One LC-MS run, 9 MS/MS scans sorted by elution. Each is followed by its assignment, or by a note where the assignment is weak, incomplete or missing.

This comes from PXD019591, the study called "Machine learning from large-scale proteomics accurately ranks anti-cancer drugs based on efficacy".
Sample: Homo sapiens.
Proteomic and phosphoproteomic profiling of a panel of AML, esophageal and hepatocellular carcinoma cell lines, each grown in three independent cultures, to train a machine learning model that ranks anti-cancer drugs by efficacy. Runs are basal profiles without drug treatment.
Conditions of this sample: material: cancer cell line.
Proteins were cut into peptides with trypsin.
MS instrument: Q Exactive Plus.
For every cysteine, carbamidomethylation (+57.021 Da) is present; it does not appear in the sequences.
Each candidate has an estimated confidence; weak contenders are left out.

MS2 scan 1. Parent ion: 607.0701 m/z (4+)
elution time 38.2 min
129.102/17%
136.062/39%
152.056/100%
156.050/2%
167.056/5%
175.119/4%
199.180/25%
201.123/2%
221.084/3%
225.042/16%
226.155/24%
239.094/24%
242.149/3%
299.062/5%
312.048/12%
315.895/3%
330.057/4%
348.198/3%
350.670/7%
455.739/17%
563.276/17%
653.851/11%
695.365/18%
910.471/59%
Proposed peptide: LLQQKLS(ph)LDGNPKPIHGTTER
Conf.: 90%
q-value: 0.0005 | Neutral mass: 2424.251 Da | Order taken from the database: L1-D9, G10-K13, P14-I15, G17-E20
Fragment annotation:
129.102/17% ?
136.062/39% ?
152.056/100% ?
156.050/2% ?
167.056/5% ?
175.119/4% y1
199.180/25% a2
201.123/2% ?
221.084/3% ?
225.042/16% ?
226.155/24% ?
239.094/24% ?
242.149/3% ?
299.062/5% ?
312.048/12% ?
315.895/3% ?
330.057/4% ?
348.198/3% ?
350.670/7% y6++
455.739/17% y8++
563.276/17% y5
653.851/11% y12++
695.365/18% ?
910.471/59% y8

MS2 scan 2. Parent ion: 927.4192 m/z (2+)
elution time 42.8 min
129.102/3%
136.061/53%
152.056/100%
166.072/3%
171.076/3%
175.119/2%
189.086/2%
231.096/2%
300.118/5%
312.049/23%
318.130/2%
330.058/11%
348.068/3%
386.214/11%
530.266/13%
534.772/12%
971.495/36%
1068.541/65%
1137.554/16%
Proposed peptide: TSETSIS(ph)PPGSSIGSPNR
Conf.: 85%
Neutral mass: 1852.824 Da | Order taken from the database: T1-S2, T4-S7, P9-I13, G14-S15, P16-N17
Fragment annotation:
129.102/3% ?
136.061/53% ?
152.056/100% ?
166.072/3% ?
171.076/3% b2-H2O
175.119/2% y1
189.086/2% b2
231.096/2% internal ET
300.118/5% b3-H2O
312.049/23% ?
318.130/2% b3
330.058/11% ?
348.068/3% ?
386.214/11% y3
530.266/13% y5
534.772/12% y11++
971.495/36% y10
1068.541/65% y11
1137.554/16% y12-H3PO4

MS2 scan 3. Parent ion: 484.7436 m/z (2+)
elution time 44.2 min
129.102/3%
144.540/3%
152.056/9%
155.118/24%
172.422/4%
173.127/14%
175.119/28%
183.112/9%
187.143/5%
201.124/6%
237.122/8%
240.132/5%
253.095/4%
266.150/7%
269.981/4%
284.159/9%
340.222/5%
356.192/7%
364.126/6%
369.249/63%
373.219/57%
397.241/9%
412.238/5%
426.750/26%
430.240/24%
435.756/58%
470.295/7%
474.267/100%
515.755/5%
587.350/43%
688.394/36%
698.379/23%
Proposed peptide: S(ph)LTLTPTR
Conf.: 99%
Neutral mass: 967.473 Da | Order taken from the database: S1-L2, P6-T7
Fragment annotation:
129.102/3% ?
144.540/3% ?
152.056/9% ?
155.118/24% ?
172.422/4% ?
173.127/14% ?
175.119/28% y1
183.112/9% b2-H3PO4
187.143/5% ?
201.124/6% ?
237.122/8% ?
240.132/5% ?
253.095/4% a2
266.150/7% ?
269.981/4% ?
284.159/9% b3-H3PO4
340.222/5% ?
356.192/7% y3-NH3
364.126/6% b3-H2O
369.249/63% ?
373.219/57% y3
397.241/9% b4-H3PO4
412.238/5% ?
426.750/26% ?
430.240/24% ?
435.756/58% precursor-H3PO4++
470.295/7% ?
474.267/100% y4
515.755/5% ?
587.350/43% y5
688.394/36% y6
698.379/23% ?

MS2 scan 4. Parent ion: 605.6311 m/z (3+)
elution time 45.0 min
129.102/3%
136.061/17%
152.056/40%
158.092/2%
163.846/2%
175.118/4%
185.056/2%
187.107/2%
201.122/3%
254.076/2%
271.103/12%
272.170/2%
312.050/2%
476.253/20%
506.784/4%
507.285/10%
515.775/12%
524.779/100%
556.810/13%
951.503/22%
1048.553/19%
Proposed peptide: SNS(ph)VSLVPPGSSHTLPR
Conf.: 50%
Next best: SNSVS(ph)LVPPGSSHTLPR - 25%; S(ph)NSVSLVPPGSSHTLPR - 15%
Localization is not certain.
Neutral mass: 1813.871 Da
Fragment annotation (first sequence):
129.102/3% ?
136.061/17% ?
152.056/40% ?
158.092/2% y1-NH3
163.846/2% ?
175.118/4% y1
185.056/2% b2-NH3
187.107/2% internal VS
201.122/3% internal SL
254.076/2% ?
271.103/12% b3-H3PO4
272.170/2% y2
312.050/2% ?
476.253/20% y9++
506.784/4% ?
507.285/10% ?
515.775/12% y10-H2O++
524.779/100% y10++
556.810/13% ?
951.503/22% y9
1048.553/19% y10

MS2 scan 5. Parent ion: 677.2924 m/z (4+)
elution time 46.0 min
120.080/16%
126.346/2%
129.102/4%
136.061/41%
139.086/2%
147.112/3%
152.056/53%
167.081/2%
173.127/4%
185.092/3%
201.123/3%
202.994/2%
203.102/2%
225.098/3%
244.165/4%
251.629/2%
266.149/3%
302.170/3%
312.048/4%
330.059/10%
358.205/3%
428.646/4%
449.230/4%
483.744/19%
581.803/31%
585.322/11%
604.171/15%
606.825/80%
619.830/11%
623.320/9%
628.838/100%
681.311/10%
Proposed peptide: HSS(ph)ETFSSTTTVTPVS(ph)PSFAHNPK
Conf.: 50%
Next best: HS(ph)SETFSSTTTVTPVS(ph)PSFAHNPK - 10%; HSSET(ph)FSSTTTVTPVS(ph)PSFAHNPK - 10%; HSSETFS(ph)STTTVTPVS(ph)PSFAHNPK - 5%
Localization is not certain.
Neutral mass: 2705.140 Da
Fragment annotation (first sequence):
120.080/16% Imm-F
126.346/2% ?
129.102/4% y1-H2O
136.061/41% ?
139.086/2% ?
147.112/3% y1
152.056/53% ?
167.081/2% ?
173.127/4% ?
185.092/3% ?
201.123/3% ?
202.994/2% ?
203.102/2% ?
225.098/3% b2
244.165/4% y2
251.629/2% ?
266.149/3% ?
302.170/3% internal TTV
312.048/4% ?
330.059/10% ?
358.205/3% y3
428.646/4% b7++
449.230/4% y8++
483.744/19% y9-H3PO4++
581.803/31% y11-H3PO4++
585.322/11% ?
604.171/15% b5-H2O
606.825/80% ?
619.830/11% ?
623.320/9% ?
628.838/100% ?
681.311/10% y12++

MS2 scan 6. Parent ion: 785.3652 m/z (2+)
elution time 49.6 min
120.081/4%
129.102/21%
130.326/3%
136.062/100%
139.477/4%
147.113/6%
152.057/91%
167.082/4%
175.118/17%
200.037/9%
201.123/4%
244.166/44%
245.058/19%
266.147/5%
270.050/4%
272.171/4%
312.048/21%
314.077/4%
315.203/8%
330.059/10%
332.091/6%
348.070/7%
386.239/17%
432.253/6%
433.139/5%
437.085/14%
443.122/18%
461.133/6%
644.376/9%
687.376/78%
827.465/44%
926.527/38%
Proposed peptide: ISM(ox)S(ph)EVDLNVAAPK
Conf.: 85%
Next best: IS(ph)M(ox)SEVDLNVAAPK - 15%
Localization is not certain.
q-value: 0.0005 | Neutral mass: 1568.716 Da | Order taken from the database: I1-S2, M3-E5, D7-V10
Fragment annotation (first sequence):
120.081/4% ?
129.102/21% y1-H2O
130.326/3% ?
136.062/100% ?
139.477/4% ?
147.113/6% y1
152.057/91% ?
167.082/4% ?
175.118/17% ?
200.037/9% ?
201.123/4% b2
244.166/44% y2
245.058/19% ?
266.147/5% ?
270.050/4% ?
272.171/4% ?
312.048/21% ?
314.077/4% ?
315.203/8% y3
330.059/10% ?
332.091/6% ?
348.070/7% ?
386.239/17% y4
432.253/6% ?
433.139/5% ?
437.085/14% ?
443.122/18% ?
461.133/6% ?
644.376/9% ?
687.376/78% ?
827.465/44% y8
926.527/38% y9

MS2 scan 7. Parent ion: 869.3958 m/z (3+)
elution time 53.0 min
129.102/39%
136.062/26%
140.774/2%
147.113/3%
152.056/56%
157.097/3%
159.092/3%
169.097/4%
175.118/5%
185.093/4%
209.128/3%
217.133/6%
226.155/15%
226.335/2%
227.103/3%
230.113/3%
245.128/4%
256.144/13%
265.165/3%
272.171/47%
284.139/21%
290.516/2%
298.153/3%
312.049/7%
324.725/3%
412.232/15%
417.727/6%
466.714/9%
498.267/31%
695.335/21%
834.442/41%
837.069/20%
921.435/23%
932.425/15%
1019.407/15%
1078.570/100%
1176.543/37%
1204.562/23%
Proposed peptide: KPS(ph)PSESPEPWKPFPAVS(ph)PEPR
Conf.: 45%
Next best: KPSPSES(ph)PEPWKPFPAVS(ph)PEPR - 35%; KPSPS(ph)ESPEPWKPFPAVS(ph)PEPR - 10%
Localization is not certain.
Neutral mass: 2605.166 Da
Fragment annotation (first sequence):
129.102/39% ?
136.062/26% ?
140.774/2% ?
147.113/3% ?
152.056/56% ?
157.097/3% internal PS-CO
159.092/3% Imm-W
169.097/4% internal PA
175.118/5% y1
185.093/4% internal PS
209.128/3% b2-NH3
217.133/6% internal PF-CO
226.155/15% b2
226.335/2% ?
227.103/3% internal PE
230.113/3% ?
245.128/4% internal PF
256.144/13% internal PW-CO
265.165/3% ?
272.171/47% y2
284.139/21% internal PW
290.516/2% ?
298.153/3% ?
312.049/7% ?
324.725/3% ?
412.232/15% internal PWK
417.727/6% y8-H3PO4++
466.714/9% y8++
498.267/31% y4
695.335/21% b7-H3PO4
834.442/41% y8-H3PO4
837.069/20% ?
921.435/23% b9-H3PO4
932.425/15% y8
1019.407/15% b9
1078.570/100% y10-H3PO4
1176.543/37% y10
1204.562/23% b11-H3PO4

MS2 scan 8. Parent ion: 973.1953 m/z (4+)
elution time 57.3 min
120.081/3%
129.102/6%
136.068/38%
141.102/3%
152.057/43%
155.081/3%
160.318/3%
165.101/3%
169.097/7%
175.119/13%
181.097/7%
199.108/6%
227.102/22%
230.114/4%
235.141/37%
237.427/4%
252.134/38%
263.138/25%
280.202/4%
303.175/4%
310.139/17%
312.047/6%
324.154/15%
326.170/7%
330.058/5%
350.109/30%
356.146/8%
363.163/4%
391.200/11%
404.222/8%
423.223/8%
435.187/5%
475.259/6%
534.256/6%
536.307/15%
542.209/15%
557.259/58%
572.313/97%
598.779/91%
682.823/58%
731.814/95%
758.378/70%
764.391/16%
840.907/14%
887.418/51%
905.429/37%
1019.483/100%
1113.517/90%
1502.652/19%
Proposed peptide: YVQPPEVIGPMRPEQFSDEVEPAT(ph)PEEGEPATQR
Conf.: 90%
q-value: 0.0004 | Neutral mass: 3888.752 Da | Order taken from the database: Y1-V2, P4-E21, P22-T24, P25-E26, G28-E29
Fragment annotation:
120.081/3% Imm-F
129.102/6% ?
136.068/38% ?
141.102/3% internal PA-CO
152.057/43% ?
155.081/3% internal GP
160.318/3% ?
165.101/3% ?
169.097/7% internal PA
175.119/13% y1
181.097/7% ?
199.108/6% internal PE-CO
227.102/22% internal PE
230.114/4% internal TQ
235.141/37% a2
237.427/4% ?
252.134/38% ?
263.138/25% b2
280.202/4% ?
303.175/4% y2
310.139/17% ?
312.047/6% ?
324.154/15% internal PPE
326.170/7% internal PEV
330.058/5% ?
350.109/30% internal PAT(ph)
356.146/8% internal PEE
363.163/4% internal QFS
391.200/11% b3
404.222/8% y3
423.223/8% internal PPEV
435.187/5% ?
475.259/6% y4
534.256/6% ?
536.307/15% internal PPEVI
542.209/15% internal PEEGE
557.259/58% y10++
572.313/97% y5
598.779/91% y11-H3PO4++
682.823/58% y13-H3PO4++
731.814/95% y13++
758.378/70% y7
764.391/16% ?
840.907/14% ?
887.418/51% y8
905.429/37% ?
1019.483/100% ?
1113.517/90% y10
1502.652/19% ?

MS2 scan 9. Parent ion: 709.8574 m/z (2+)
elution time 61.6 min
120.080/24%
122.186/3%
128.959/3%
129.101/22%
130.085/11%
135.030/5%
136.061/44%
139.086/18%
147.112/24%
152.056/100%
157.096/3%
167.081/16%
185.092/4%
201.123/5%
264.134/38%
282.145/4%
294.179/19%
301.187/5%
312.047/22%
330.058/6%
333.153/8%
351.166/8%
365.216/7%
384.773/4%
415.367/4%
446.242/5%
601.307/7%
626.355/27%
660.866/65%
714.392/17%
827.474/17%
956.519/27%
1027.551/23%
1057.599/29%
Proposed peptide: S(ph)PPSLHLLEAFK
Conf.: 99%
Neutral mass: 1417.700 Da | Order taken from the database: S4-E9
Fragment annotation:
120.080/24% Imm-F
122.186/3% ?
128.959/3% ?
129.101/22% y1-H2O
130.085/11% y1-NH3
135.030/5% ?
136.061/44% ?
139.086/18% ?
147.112/24% y1
152.056/100% ?
157.096/3% internal PS-CO
167.081/16% b2-H3PO4
185.092/4% internal PS
201.123/5% internal SL
264.134/38% b3-H3PO4
282.145/4% internal PPS
294.179/19% y2
301.187/5% ?
312.047/22% ?
330.058/6% ?
333.153/8% ?
351.166/8% b4-H3PO4
365.216/7% y3
384.773/4% ?
415.367/4% ?
446.242/5% ?
601.307/7% b6-H3PO4
626.355/27% y11++
660.866/65% precursor-H3PO4++
714.392/17% b7-H3PO4
827.474/17% b8-H3PO4
956.519/27% b9-H3PO4
1027.551/23% b10-H3PO4
1057.599/29% y9